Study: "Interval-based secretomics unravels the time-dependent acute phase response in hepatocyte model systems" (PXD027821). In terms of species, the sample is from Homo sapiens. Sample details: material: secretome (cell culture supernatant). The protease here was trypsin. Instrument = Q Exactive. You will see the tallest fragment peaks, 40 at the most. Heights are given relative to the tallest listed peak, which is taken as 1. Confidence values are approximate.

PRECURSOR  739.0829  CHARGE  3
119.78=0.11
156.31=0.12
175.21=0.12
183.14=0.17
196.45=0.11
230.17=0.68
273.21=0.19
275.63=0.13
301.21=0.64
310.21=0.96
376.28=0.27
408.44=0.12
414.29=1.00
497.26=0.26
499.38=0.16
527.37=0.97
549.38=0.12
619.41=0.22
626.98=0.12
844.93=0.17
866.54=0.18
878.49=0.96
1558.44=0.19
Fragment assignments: 376.28 -> y1 +K(+229.16) | 619.41 -> y3 +SR | 310.21 -> y3(2+) | 878.49 -> y6 +GSD | 497.26 -> y7(2+) +D | 844.93 -> y13(2+) | 301.21 -> b1 +(+229.16)-A | 414.29 -> b2 +L | 527.37 -> b3 +L | 273.21 -> a1 | 499.38 -> a3 | 230.17 -> intact tag
ID: (+229.16)-ALLPLELQDDGSDSRK(+229.16) 90%
Mods: a TMT 6/10/11-plex tag on the N-terminus and a TMT 6/10/11-plex tag on K16
Formula: C90[13C]8H165N23[15N]2O32
Precursor mass error: +0.3 ppm
Cleavages seen: 7 of 15
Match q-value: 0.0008
Source protein: Vacuolar protein sorting-associated protein 72 homolog (VPS72, Q15906)
Protein positions: 116-131
Residues the ladder does not order: P4-D9, G11-D13, S14-R15